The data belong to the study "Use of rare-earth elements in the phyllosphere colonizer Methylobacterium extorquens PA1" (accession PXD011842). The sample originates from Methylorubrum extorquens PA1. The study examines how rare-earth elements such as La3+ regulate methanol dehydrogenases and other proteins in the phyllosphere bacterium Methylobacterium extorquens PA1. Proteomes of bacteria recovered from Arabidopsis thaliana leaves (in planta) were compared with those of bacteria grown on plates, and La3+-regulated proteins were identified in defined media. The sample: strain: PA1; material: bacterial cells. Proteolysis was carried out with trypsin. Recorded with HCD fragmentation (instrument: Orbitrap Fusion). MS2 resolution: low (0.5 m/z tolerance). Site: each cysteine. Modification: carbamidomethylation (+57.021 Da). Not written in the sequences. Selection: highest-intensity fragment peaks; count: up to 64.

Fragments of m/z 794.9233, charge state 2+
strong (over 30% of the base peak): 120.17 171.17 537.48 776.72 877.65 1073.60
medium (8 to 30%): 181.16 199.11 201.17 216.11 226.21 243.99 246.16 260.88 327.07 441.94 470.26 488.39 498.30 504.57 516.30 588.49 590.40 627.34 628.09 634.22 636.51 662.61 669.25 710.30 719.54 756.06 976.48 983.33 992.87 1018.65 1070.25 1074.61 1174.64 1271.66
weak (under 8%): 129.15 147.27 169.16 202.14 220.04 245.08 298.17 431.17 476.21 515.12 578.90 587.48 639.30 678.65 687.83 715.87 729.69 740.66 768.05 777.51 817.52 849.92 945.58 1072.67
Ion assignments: 147.27 [y1 +K] | 719.54 [y7] | 776.72 [y8 +G] | 877.65 [y9 +T] | 976.48 [y10 +V] | 1073.60 [y11 +P] | 537.48 [y11^2] | 1174.64 [y12 +T] | 1271.66 [y13 +P] | 636.51 [y13^2] | 710.30 [y14^2 +F] | 171.17 [b2 +IG] | 516.30 [b5 +FPT] | 129.15 [y1-H2O] | 201.17 [y2-NH3] | 578.90 [y12-H2O^2] | 498.30 [b5-H2O] | 488.39 [a5] | 120.17 [immonium F] | 1074.61 [y11+i]
Peptide candidates:
  IGFPTPVTGPFGAEAK, firm, 99%
Formula: C75H113N17O21
Monoisotopic mass: 1587.8297 Da
Intensity explained: 56%
Backbone bonds with an ion: 9 of 15
Taxon: Methylorubrum extorquens
Order taken from the database: I1-G2, P10-A15